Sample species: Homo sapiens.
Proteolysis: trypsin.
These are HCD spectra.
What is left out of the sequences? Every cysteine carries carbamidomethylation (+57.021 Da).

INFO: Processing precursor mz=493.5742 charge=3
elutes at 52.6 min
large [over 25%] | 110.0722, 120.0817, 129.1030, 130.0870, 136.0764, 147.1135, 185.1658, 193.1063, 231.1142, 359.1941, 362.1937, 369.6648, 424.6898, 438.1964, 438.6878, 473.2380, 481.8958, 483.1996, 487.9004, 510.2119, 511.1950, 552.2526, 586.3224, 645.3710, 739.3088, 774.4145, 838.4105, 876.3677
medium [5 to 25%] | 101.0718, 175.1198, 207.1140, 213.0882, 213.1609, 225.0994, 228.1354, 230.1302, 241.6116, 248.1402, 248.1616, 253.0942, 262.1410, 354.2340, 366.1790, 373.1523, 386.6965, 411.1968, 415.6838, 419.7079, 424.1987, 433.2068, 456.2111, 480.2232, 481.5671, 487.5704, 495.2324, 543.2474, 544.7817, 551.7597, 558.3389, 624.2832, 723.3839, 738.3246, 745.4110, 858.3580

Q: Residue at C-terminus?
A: It is lysine (K).

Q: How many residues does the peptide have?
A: It contains 12 residues.

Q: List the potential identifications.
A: QFDHLN(+0.98)HLNPDK (confidence 0.99)

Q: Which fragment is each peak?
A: 110.0722 -> H immonium | 359.1941 -> y3 | 147.1135 -> y1 | 130.0870 -> y1-NH3 | 129.1030 -> y1-H2O | 438.6878 -> b7-NH3++ | 487.9004 -> p-NH3+++ | 552.2526 -> b9-NH3++ | 362.1937 -> y6++ | 473.2380 -> y4 | 586.3224 -> y5 | 739.3088 -> b6-NH3 | 511.1950 -> b4-NH3 | 120.0817 -> F immonium | 510.2119 -> b4-H2O | 876.3677 -> b7-NH3 | 438.1964 -> b7-H2O++ | 369.6648 -> b6-H2O++ | 838.4105 -> y7 | 262.1410 -> y2 | 253.0942 -> internal DH | 213.0882 -> internal PD | 101.0718 -> a1 | 366.1790 -> internal DHL | 225.0994 -> internal DH-CO | 487.5704 -> p-H2O+++ | 551.7597 -> b9-H2O++ | 723.3839 -> y6 | 373.1523 -> b3-H2O | 248.1402 -> a2 | 624.2832 -> b5-NH3 | 419.7079 -> y7++ | 456.2111 -> y4-NH3 | 228.1354 -> internal LN | 738.3246 -> b6-H2O | 495.2324 -> b8-NH3++ | 480.2232 -> internal N(+0.98)HLN | 411.1968 -> y7-NH3++ | 544.7817 -> y9++